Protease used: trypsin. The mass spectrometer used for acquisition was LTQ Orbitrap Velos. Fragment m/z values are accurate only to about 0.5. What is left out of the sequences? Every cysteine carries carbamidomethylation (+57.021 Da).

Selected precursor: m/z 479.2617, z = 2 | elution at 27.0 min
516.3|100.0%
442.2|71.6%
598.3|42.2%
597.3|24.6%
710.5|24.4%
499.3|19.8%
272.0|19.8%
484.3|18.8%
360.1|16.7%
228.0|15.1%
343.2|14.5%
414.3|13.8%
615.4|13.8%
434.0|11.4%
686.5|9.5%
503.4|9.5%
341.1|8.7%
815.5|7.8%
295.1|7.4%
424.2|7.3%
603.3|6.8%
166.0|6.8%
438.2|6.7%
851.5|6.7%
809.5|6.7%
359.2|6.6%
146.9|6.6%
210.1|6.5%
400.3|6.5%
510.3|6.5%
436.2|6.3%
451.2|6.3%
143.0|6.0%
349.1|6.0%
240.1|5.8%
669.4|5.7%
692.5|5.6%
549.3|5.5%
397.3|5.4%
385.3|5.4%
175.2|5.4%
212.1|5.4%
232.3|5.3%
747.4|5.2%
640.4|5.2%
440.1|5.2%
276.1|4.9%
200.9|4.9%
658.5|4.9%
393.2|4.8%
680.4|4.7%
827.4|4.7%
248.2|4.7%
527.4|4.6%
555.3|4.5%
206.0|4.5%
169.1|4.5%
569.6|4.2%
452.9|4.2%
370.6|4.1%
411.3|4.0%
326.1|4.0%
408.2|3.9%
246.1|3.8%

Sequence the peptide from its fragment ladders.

From precursor m/z 479.2617 and charge 2+, the neutral mass comes to 956.509 Da.

The y series goes from the C-terminus, and its starting value is water plus a proton (19.018):
y1 175.2: +156.2 = R
y2 232.3: +57.1 = G
y3 360.1: +127.8 = K/Q
y? 516.3: +156.2 = a gap that may be R, or G + V (this step gives no order)
y? 615.4: +99.1 = V
y? 686.5: +71.1 = A
y? 815.5: +129.0 = E
Delta mass, final y ion to intact peptide (MH+): 142.0 = perhaps A + A

The b series is read from the N-terminus and starts from a proton (1.007):
b2 143.0: +142.0 = perhaps A + A
b3 272.0: +129.0 = E
b4 343.2: +71.2 = A
b5 442.2: +99.0 = V
b6 499.3: +57.1 = G
b7 598.3: +99.0 = V
Difference between MH+ less water and the last b ion: 341.2 = unidentified residues

Partial sequence: (142.0 Da)EAVGV(K/Q)GR.

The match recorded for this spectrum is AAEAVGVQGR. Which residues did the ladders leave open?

- AA: calculated 142.074, observed 142.0
The peptide's calculated mass is 956.504 Da.

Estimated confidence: confident, 99%
What each peak is: 143.0 -> b2; 175.2 -> y1; 232.3 -> y2; 272.0 -> b3; 343.2 -> b4; 360.1 -> y3; 414.3 -> a5; 424.2 -> b5-H2O; 442.2 -> b5; 499.3 -> b6; 516.3 -> y5; 597.3 -> y6-H2O; 598.3 -> b7; 615.4 -> y6; 669.4 -> y7-NH3; 686.5 -> y7; 815.5 -> y8